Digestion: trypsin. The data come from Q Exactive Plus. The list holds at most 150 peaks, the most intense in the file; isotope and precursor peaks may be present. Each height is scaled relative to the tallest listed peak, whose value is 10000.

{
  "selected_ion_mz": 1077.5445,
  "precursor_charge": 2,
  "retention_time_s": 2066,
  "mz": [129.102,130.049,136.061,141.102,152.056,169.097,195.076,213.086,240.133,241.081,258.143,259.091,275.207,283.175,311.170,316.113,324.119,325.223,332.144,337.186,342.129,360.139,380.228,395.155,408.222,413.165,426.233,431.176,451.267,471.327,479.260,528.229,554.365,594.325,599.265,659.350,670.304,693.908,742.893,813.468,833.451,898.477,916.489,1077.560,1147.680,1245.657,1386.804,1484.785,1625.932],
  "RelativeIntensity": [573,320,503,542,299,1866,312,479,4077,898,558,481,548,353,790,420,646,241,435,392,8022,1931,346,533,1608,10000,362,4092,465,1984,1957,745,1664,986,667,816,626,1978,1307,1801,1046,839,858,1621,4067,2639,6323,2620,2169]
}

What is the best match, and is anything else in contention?
[Acetyl]-SETAPAAPAAPAPAEKT[Phospho]PVKK (prob. 99%)

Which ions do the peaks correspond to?
275.207 y(2); 471.327 y(4); 1245.657 y(11); 1484.785 y(14); 742.893 y(14)++; 130.049 b(1); 259.091 b(2); 360.139 b(3); 431.176 b(4); 528.229 b(5); 599.265 b(6); 670.304 b(7); 129.102 y(1)-H2O; 554.365 y(5)-H3PO4; 1147.680 y(11)-H3PO4; 1386.804 y(14)-H3PO4; 693.908 y(14)-H3PO4++; 1625.932 y(17)-H3PO4; 813.468 y(17)-H3PO4++; 241.081 b(2)-H2O; 342.129 b(3)-H2O; 413.165 b(4)-H2O; 332.144 a(3); 141.102 int. AP-CO; 169.097 int. AP; 240.133 int. APA; 258.143 int. EK; 311.170 int. APAA; 325.223 int. PVK; 337.186 int. PAAP; 408.222 int. PAAPA; 426.233 int. PAEK; 479.260 int. PAAPAA; 594.325 int. PAPAEK

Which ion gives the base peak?
The ion b(4)-H2O accounts for m/z 413.165: the first 4 residues (SETA), charge 1+ after loss of water.

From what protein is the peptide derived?
Histone H1.4 (H1-4, P10412), residues 2 to 22.

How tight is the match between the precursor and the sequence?
Compared with the calculated m/z (1077.5458), the error amounts to -1.2 ppm.